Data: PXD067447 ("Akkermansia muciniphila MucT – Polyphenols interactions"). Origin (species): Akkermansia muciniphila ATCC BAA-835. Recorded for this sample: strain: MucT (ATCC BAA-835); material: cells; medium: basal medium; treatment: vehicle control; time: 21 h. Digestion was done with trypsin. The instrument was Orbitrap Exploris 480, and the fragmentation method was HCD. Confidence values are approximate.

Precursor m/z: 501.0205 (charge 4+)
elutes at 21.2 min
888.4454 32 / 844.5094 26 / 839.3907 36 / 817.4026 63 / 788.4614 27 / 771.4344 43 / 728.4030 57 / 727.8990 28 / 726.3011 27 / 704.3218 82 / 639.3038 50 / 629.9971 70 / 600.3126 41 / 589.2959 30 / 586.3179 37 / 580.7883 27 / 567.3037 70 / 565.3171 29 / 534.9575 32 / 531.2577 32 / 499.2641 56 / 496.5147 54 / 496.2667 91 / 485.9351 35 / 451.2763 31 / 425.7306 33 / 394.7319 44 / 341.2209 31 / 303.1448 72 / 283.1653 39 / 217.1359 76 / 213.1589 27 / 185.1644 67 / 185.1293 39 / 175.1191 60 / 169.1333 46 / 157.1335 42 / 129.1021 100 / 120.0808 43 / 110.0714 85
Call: IMVRHDMKYVKTPVHF (prob. 0.90)
Modified residues: none | Formula: C92H145N25O21S2 | Error: +2.0 ppm | Bond coverage: 6 of 15 | Source protein: GDP-mannose 4,6-dehydratase (gmd, B2URI9) | Order not shown by the fragments: V3-V10, P13-V14, H15-F16
Annotation: 110.0714: imm(H); 120.0808: imm(F); 217.1359: a2; 303.1448: y2; 496.5147: parent-18(4+); 499.2641: y4; 586.3179: y14(3+); 600.3126: y5; 629.9971: y15(3+); 728.4030: y6